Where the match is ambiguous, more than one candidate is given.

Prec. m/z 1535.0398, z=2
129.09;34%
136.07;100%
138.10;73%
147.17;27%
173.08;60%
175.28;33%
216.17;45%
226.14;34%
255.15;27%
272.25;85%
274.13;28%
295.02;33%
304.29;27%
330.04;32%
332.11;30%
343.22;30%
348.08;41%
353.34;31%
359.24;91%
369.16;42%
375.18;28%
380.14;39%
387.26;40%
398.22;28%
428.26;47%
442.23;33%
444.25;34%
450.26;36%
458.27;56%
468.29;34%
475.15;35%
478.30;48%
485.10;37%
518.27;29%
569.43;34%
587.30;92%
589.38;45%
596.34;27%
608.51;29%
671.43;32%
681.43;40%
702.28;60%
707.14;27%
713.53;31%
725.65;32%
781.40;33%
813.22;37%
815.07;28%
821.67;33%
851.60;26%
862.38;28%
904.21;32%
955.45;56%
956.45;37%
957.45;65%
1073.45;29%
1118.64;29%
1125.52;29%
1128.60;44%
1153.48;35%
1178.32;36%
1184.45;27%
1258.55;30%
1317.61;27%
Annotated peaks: none made
Peptide matches: not identified

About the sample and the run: Source species: Mus musculus. The experiment used Orbitrap Fusion Lumos as its mass spectrometer. Fragment masses are of low resolution, good to about 0.5 m/z.